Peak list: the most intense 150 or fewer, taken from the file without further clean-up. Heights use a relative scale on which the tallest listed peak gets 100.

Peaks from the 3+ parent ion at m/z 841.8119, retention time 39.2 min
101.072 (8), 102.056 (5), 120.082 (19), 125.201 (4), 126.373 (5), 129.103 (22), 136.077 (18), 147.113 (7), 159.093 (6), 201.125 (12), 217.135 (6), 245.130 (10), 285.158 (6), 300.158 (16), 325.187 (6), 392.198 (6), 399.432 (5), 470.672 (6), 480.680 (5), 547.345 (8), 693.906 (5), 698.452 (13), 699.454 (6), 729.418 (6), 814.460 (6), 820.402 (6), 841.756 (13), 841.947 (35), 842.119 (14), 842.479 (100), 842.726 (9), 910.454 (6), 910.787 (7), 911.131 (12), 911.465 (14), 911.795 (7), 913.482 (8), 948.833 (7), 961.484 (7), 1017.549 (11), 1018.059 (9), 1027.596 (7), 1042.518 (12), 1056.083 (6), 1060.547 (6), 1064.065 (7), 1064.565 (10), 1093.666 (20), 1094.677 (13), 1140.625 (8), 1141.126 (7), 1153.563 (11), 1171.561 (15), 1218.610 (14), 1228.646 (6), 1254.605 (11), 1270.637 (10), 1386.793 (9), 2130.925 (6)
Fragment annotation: 147.113 = y1 +K | 698.452 = y6 | 1093.666 = y10 | 547.345 = y10++ | 1056.083 = y19++ | 300.158 = b3 +LAD | 913.482 = b17++ | 129.103 = y1-H2O | 285.158 = internal AVN | 325.187 = internal PNL | 101.072 = immonium Q | 136.077 = immonium Y | 159.093 = immonium W | 699.454 = y6 iso1 | 1094.677 = y10 iso1
ID: LADIAVNKGWYAQPNLAPLDLLK
ID confidence: tentative
Not ruled out: none

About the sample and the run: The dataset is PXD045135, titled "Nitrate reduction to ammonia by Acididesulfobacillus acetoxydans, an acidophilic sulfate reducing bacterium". Sample species: Acididesulfobacillus acetoxydans. The sample: strain: DSM 29876; material: cells; medium: anoxic basal medium with glycerol and yeast extract; time: mid-exponential phase; treatment: nitrate as electron acceptor (20 mM nitrate). Proteins were digested with trypsin. The instrument was Orbitrap Exploris 480, and the fragmentation method was HCD.